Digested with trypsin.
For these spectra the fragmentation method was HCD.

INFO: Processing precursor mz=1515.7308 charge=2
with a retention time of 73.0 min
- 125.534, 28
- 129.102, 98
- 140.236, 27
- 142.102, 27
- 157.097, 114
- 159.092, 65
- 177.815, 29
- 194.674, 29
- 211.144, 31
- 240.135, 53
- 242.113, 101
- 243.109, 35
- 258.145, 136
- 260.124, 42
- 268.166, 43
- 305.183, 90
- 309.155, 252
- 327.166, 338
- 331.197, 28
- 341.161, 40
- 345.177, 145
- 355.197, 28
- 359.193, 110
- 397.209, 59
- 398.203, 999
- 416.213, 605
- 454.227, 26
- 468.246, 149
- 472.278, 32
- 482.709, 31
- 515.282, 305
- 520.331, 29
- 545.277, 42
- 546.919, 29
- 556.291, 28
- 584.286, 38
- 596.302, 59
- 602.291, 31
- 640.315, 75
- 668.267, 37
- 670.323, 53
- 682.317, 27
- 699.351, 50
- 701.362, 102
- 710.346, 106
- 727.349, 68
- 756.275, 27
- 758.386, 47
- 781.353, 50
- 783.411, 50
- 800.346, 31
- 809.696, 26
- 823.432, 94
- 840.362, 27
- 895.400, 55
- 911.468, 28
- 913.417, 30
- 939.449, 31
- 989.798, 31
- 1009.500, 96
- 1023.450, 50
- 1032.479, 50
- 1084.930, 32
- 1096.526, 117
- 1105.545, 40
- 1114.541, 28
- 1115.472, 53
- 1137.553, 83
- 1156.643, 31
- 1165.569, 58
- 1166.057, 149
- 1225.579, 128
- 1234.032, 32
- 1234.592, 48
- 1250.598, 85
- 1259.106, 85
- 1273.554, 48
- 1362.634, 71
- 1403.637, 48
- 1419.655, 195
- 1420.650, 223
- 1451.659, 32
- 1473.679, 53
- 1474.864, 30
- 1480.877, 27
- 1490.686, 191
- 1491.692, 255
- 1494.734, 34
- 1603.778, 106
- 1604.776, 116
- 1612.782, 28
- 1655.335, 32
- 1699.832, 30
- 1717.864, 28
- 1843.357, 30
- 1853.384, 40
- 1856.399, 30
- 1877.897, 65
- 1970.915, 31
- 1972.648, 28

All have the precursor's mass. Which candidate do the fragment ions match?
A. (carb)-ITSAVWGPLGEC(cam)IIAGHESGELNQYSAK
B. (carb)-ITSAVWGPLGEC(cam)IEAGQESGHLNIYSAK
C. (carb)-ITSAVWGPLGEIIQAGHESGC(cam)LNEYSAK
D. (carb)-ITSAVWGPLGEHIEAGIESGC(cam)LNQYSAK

A, sequence (carb)-ITSAVWGPLGEC(cam)IIAGHESGELNQYSAK. The number of matched b and y ions is 20 for A, 12 for B, 10 for C and 14 for D.

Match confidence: 99%
Assignments: 129.102 (a1); 157.097 (b1); 159.092 (imm(W)); 211.144 (internal PL); 240.135 (b2-H2O); 242.113 (internal TSA-H2O); 243.109 (internal NQ); 258.145 (b2); 260.124 (internal TSA); 268.166 (internal GPL); 305.183 (y3); 327.166 (b3-H2O); 341.161 (internal WGP); 345.177 (b3); 359.193 (internal TSAV); 397.209 (internal PLGE); 398.203 (b4-H2O); 416.213 (b4); 468.246 (y4); 515.282 (b5); 596.302 (y5); 670.323 (internal PLGEC(cam)I); 701.362 (b6); 710.346 (y6); 758.386 (b7); 823.432 (y7); 1009.500 (y9); 1096.526 (y10); 1165.569 (y22++); 1225.579 (y11); 1362.634 (y12); 1419.655 (y13); 1420.650 (y13 isotope); 1473.679 (y14-NH3); 1490.686 (y14); 1491.692 (y14 isotope); 1603.778 (y15); 1604.776 (y15 isotope); 1699.832 (y16-NH3)